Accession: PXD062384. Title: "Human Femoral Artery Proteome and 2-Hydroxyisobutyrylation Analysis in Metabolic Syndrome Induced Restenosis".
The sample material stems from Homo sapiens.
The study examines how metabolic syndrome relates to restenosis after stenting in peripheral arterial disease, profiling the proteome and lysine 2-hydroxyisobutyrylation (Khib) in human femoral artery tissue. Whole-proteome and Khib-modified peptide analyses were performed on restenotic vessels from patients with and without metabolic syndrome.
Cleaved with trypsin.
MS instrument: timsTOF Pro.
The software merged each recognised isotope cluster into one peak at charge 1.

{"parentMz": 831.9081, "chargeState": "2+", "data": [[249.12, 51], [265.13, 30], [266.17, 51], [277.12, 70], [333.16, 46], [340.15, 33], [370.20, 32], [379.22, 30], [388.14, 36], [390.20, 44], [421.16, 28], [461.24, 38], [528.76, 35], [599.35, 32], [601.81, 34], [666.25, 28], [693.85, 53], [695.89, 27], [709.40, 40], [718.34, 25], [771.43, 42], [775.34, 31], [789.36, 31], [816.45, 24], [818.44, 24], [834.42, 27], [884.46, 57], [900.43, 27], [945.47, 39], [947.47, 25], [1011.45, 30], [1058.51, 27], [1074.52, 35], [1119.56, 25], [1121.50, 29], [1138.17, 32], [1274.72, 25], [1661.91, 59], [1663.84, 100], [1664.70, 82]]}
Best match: FELAQEEYQQLHK
Posterior probability: 0.99
Mods: none | Precursor mass error: -2.0 ppm | Explained intensity: 29% | Cleavages seen: 6 of 12 | From protein: Protein WWC3 (WWC3, Q9ULE0) | Protein's organism: Homo sapiens | Residues whose order the peaks leave open: F1-E2, Y8-K13
Peaks accounted for: 249.12 [a2] | 277.12 [b2] | 390.20 [b3] | 461.24 [b4] | 528.76 [y8-H2O++] | 693.85 [y11++] | 718.34 [b6] | 816.45 [y6] | 945.47 [y7] | 1074.52 [y8] | 1121.50 [b9-NH3]